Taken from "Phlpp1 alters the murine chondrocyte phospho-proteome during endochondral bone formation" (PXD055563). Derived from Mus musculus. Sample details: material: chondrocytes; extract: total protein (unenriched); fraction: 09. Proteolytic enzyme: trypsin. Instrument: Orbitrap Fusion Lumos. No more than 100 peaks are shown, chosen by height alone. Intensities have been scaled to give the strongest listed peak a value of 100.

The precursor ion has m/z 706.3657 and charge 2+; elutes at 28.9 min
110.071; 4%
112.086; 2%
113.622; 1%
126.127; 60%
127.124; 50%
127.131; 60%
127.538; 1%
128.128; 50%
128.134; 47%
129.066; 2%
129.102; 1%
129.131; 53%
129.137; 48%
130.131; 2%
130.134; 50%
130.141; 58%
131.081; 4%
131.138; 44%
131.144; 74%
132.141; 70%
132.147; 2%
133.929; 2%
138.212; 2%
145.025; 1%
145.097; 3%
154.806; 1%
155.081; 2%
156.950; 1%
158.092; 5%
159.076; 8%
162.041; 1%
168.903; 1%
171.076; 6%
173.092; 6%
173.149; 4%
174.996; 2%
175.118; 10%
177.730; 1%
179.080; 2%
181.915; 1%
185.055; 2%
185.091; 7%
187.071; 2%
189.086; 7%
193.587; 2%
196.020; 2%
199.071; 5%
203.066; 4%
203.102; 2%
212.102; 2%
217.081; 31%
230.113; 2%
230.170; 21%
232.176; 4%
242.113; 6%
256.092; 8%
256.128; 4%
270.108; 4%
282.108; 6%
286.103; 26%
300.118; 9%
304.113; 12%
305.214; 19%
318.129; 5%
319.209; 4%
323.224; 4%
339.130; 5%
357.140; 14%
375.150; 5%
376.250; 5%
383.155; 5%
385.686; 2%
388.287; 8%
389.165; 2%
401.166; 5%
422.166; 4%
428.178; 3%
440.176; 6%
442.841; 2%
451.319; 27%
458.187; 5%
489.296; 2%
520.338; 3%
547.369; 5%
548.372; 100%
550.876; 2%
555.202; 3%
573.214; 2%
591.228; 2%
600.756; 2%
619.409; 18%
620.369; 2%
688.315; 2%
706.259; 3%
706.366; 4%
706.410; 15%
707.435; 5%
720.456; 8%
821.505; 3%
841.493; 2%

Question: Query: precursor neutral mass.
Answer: Mass (neutral) 1410.717 Da, computed as (m/z − 1.00728) × 2.

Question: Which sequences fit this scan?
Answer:
1. TDSATDTTAPK[+304.2071] (0.99)

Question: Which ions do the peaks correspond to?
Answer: 451.319 = y1 | 548.372 = y2 | 619.409 = y3 | 720.456 = y4 | 821.505 = y5 | 217.081 = b2 | 304.113 = b3 | 375.150 = b4 | 591.228 = b6 | 199.071 = b2-H2O | 286.103 = b3-H2O | 357.140 = b4-H2O | 458.187 = b5-H2O | 573.214 = b6-H2O | 189.086 = a2 | 706.366 = precursor^2 | 131.081 = internal SA-CO | 145.097 = internal AT-CO | 155.081 = internal AT-H2O | 159.076 = internal SA | 173.092 = internal AT | 185.055 = internal DS-H2O | 185.091 = internal TT-H2O | 203.066 = internal DS | 203.102 = internal TT | 300.118 = internal TDT-H2O | 318.129 = internal TDT | 389.165 = internal ATDT | 305.214 = intact tag | 126.127 = reporter ion | 127.124 = reporter ion | 127.131 = reporter ion | 128.128 = reporter ion | 128.134 = reporter ion | 129.131 = reporter ion | 129.137 = reporter ion | 130.131 = reporter ion | 130.134 = reporter ion | 130.141 = reporter ion | 131.138 = reporter ion | 131.144 = reporter ion | 132.141 = reporter ion | 132.147 = reporter ion